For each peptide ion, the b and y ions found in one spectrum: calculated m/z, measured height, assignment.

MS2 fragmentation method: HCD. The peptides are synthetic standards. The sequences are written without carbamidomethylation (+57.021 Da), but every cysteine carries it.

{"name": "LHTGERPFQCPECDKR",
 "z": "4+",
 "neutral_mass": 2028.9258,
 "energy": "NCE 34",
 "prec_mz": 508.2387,
 "masses": [152.111, 175.119, 251.150, 289.639, 303.214, 352.198, 356.186, 402.687, 418.241, 469.746, 482.702, 498.231, 533.775, 560.252, 578.271, 593.935, 613.790, 639.621, 694.363, 707.314, 804.367, 811.364, 839.875, 964.398],
 "heights": [10, 40, 100, 10, 85, 12, 8, 37, 20, 9, 7, 5, 24, 14, 63, 38, 15, 9, 7, 27, 76, 6, 14, 15],
 "ion": ["y2^2", "y1", "b2", "y4^2", "y2", "b3", "b9^3", "y6^2", "y3", "b8^2", "y7^2", "y11^3", "b9^2", "y13^3", "y4", "y14^3", "b10^2", "y15^3", "b6", "y5", "y6", "y12^2", "y13^2", "y7"]}

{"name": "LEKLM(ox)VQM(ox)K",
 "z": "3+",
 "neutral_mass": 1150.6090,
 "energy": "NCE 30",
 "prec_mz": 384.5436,
 "masses": [147.113, 243.134, 294.148, 371.229, 422.207, 455.248, 484.313, 519.770, 521.275, 668.311, 781.395],
 "heights": [50, 24, 65, 53, 29, 84, 7, 100, 73, 74, 85],
 "ion": ["y1", "b2", "y2", "b3", "y3", "y7^2", "b4", "y8^2", "y4", "y5", "y6"]}

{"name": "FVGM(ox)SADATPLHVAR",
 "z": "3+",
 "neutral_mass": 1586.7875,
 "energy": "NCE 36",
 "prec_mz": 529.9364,
 "masses": [175.119, 241.645, 246.156, 247.144, 298.187, 304.166, 345.224, 346.714, 397.238, 432.756, 451.201, 482.283, 490.270, 525.788, 538.233, 569.304, 595.367, 609.270, 642.822, 671.333, 671.827, 692.420, 724.297, 793.468, 795.334, 864.505, 979.532, 1050.569, 1137.601],
 "heights": [11, 14, 12, 15, 3, 11, 19, 25, 6, 2, 2, 34, 3, 2, 1, 3, 11, 1, 1, 1, 1, 100, 2, 20, 1, 22, 23, 9, 16],
 "ion": ["y1", "y4^2", "y2", "b2", "y5^2", "b3", "y3", "y6^2", "y7^2", "y8^2", "b4", "y4", "y9^2", "y10^2", "b5", "y11^2", "y5", "b6", "y12^2", "y13^2", "b13^2", "y6", "b7", "y7", "b8", "y8", "y9", "y10", "y11"]}

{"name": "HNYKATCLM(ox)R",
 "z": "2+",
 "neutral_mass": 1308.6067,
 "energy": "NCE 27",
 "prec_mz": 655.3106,
 "masses": [175.119, 252.109, 415.172, 448.228, 543.267, 586.781, 614.305, 696.317, 767.354, 895.449, 1058.512, 1172.555],
 "heights": [9, 100, 24, 7, 11, 55, 18, 16, 35, 30, 56, 18],
 "ion": ["y1", "b2", "b3", "y7^2", "b4", "y9^2", "b5", "y5", "y6", "y7", "y8", "y9"]}

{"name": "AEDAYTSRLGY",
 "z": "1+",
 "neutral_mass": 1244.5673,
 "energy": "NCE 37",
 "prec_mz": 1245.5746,
 "masses": [182.081, 201.087, 316.114, 387.151, 508.288, 550.214, 595.320, 651.262, 894.395, 930.468, 1045.495],
 "heights": [7, 29, 95, 48, 10, 12, 7, 9, 21, 100, 17],
 "ion": ["y1", "b2", "b3", "b4", "y4", "b5", "y5", "b6", "b8", "y8", "y9"]}

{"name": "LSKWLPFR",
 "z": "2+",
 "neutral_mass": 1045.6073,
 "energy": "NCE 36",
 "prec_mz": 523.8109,
 "masses": [175.119, 201.123, 322.187, 329.218, 419.240, 423.753, 467.269, 515.298, 532.324, 628.382, 718.404, 846.498, 933.531],
 "heights": [12, 3, 1, 2, 48, 7, 3, 13, 49, 1, 100, 16, 12],
 "ion": ["y1", "b2", "y2", "b3", "y3", "y6^2", "y7^2", "b4", "y4", "b5", "y5", "y6", "y7"]}

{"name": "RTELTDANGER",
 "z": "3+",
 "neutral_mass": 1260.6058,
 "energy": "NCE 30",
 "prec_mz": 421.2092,
 "masses": [175.119, 361.183, 387.199, 475.226, 500.283, 546.263, 601.330, 661.290, 716.357],
 "heights": [89, 49, 100, 77, 62, 53, 9, 34, 71],
 "ion": ["y1", "y3", "b3", "y4", "b4", "y5", "b5", "y6", "b6"]}

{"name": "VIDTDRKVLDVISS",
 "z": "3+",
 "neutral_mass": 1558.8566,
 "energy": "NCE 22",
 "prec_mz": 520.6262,
 "masses": [106.050, 193.082, 213.160, 306.166, 328.187, 405.234, 464.267, 520.261, 520.809, 544.261, 578.322, 616.846, 627.856, 674.359, 684.398, 727.914, 730.901, 828.457, 927.526, 1040.610, 1155.637, 1254.705],
 "heights": [43, 79, 22, 2, 8, 1, 2, 6, 8, 2, 14, 1, 61, 31, 100, 37, 7, 2, 3, 4, 11, 1],
 "ion": ["y1", "y2", "b2", "y3", "b3", "y4", "b8^2", "y5", "b9^2", "b5", "b10^2", "y11^2", "b11^2", "y12^2", "b12^2", "b13^2", "y13^2", "b7", "b8", "b9", "b10", "b11"]}

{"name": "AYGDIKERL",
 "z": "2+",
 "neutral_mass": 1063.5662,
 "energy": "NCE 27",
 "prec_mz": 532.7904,
 "masses": [235.108, 273.174, 288.203, 292.129, 329.716, 387.229, 407.156, 415.740, 417.246, 467.243, 497.272, 520.240, 545.341, 648.335, 658.425, 773.452, 777.378, 830.473, 993.536],
 "heights": [28, 1, 6, 7, 10, 8, 19, 79, 14, 9, 64, 6, 35, 1, 34, 11, 3, 100, 3],
 "ion": ["b2", "y4^2", "y2", "b3", "y5^2", "y6^2", "b4", "y7^2", "y3", "b8^2", "y8^2", "b5", "y4", "b6", "y5", "y6", "b7", "y7", "y8"]}

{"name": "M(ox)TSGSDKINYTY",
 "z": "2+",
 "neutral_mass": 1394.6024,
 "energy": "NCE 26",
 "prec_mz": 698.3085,
 "masses": [182.081, 249.090, 283.129, 336.122, 446.192, 475.716, 557.248, 595.203, 607.772, 723.298, 836.382, 916.441, 950.425, 1003.473, 1060.495, 1113.488, 1147.527, 1214.536, 1248.574],
 "heights": [45, 100, 100, 11, 12, 7, 24, 12, 43, 9, 28, 9, 39, 9, 37, 61, 65, 12, 12],
 "ion": ["y1", "b2", "y2", "b3", "y3", "b9^2", "b10^2", "b6", "b11^2", "b7", "b8", "y7", "b9", "y8", "y9", "b10", "y10", "b11", "y11"]}